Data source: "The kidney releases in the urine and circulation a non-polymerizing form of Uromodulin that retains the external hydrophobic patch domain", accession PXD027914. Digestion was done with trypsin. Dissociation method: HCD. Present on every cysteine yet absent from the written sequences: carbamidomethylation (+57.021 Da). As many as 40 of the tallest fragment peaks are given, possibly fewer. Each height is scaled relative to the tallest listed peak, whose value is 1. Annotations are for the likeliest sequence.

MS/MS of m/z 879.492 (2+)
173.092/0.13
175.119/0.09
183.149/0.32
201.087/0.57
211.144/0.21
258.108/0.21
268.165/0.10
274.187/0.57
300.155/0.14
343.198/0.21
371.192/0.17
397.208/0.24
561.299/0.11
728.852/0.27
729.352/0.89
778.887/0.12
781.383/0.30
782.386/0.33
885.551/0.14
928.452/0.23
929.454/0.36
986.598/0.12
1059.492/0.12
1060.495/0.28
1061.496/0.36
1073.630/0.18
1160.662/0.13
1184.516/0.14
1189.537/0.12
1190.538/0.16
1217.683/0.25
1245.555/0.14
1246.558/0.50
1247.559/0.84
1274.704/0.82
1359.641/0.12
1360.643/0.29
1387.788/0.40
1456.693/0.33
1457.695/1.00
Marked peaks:
- 1274.704: y14
- 201.087: b2
- 1387.788: y15
- 1217.683: y13
- 258.108: b3
- 343.198: a4
- 1073.630: y11
- 371.192: b4
- 885.551: y9
- 173.092: a2
- 1160.662: y12
- 986.598: y10
- 175.119: y1
Candidates:
1) AEGILGGSSTGTLLAAALR [99%]
Elemental formula: C75H132N22O26; Calculated mass: 1756.9683 Da; Cleavages seen: 10 of 18; Observed mass: 1756.969 Da; Residues whose order the peaks leave open: A1-E2, G11-L18
Probable second peptide in the scan: AEVPLGEMFGYATDVR, charge 2, m/z 877.93; its peaks: y2 274.187, b3 300.155, b4 397.208, y5 561.299, y7 781.383, y8 928.452, y9 1059.492, y11 1245.555